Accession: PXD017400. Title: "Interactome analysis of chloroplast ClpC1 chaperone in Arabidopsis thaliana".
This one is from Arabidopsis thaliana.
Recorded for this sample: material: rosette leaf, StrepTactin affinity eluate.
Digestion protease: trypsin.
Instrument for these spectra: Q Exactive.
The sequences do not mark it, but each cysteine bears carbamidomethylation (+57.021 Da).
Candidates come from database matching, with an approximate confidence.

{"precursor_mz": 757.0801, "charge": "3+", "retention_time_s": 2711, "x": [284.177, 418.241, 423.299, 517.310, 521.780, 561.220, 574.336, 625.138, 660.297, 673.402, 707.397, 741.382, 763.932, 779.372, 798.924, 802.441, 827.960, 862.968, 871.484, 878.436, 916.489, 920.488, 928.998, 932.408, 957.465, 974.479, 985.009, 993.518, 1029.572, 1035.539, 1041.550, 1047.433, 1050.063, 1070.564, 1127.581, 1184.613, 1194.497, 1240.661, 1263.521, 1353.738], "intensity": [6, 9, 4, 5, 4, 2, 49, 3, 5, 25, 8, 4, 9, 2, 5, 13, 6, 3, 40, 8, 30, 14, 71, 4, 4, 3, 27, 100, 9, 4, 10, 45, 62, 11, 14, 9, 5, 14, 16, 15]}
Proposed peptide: GLLEDSQIRDLLNEVGVATAR (near certain)
PTMs: none; Chemical formula: C96H165N29O34; Calculated mass: 2268.2074 Da; Error: +4.9 ppm; Matched intensity: 80%; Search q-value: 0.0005; Termini: one end was not made by the enzyme
Peak assignments: y4 = 418.241, y5 = 517.310, y6 = 574.336, y7 = 673.402, y13++ = 707.397, y14++ = 763.932, b14++ = 798.924, y8 = 802.441, y15++ = 827.960, y16-NH3++ = 862.968, y16++ = 871.484, y9 = 916.489, y17-NH3++ = 920.488, y17++ = 928.998, y18-NH3++ = 985.009, y18++ = 993.518, y10 = 1029.572, y19-NH3++ = 1041.550, y19++ = 1050.063, b10 = 1127.581, b11 = 1240.661, b12 = 1353.738